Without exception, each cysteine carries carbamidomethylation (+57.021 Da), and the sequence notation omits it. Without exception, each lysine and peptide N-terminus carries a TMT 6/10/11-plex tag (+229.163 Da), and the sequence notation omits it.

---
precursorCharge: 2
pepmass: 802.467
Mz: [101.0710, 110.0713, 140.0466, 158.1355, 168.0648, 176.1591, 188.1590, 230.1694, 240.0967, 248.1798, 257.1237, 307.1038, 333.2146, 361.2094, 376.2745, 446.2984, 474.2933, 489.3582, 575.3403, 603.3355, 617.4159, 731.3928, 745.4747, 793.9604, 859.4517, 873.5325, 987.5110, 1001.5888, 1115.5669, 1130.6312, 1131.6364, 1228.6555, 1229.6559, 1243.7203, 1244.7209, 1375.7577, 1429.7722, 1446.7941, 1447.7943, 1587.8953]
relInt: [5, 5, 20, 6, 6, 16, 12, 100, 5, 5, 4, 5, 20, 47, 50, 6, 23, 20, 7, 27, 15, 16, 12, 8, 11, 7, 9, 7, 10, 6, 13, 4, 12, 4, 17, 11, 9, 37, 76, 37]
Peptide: MLEQQQQLK
How sure: 99%
Modifications: only the fixed ones | Elemental formula: C64[13C]8H124N16[15N]2O20S | Calculated monoisotopic mass: 1602.9169 Da | Matched intensity: 58% | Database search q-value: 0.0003 | Source protein: Uncharacterized protein (NEMVEDRAFT_v1g202784, A7RVK8) | Position in protein: 324-332
Peaks accounted for: 101.0710 -> imm. Q | 230.1694 -> intact tag | 257.1237 -> internal QQ | 333.2146 -> a(1) | 361.2094 -> b(1) | 376.2745 -> y(1) | 446.2984 -> a(2) | 474.2933 -> b(2) | 489.3582 -> y(2) | 575.3403 -> a(3) | 603.3355 -> b(3) | 617.4159 -> y(3) | 731.3928 -> b(4) | 745.4747 -> y(4) | 859.4517 -> b(5) | 873.5325 -> y(5) | 987.5110 -> b(6) | 1001.5888 -> y(6) | 1115.5669 -> b(7) | 1130.6312 -> y(7) | 1228.6555 -> b(8) | 1243.7203 -> y(8)

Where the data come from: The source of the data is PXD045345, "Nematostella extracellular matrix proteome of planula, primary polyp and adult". The sample was taken from Nematostella vectensis. Conditions of this sample: material: decellularized mesoglea (extracellular matrix). Peptides were generated by digestion with trypsin. The mass spectrometer was Q Exactive.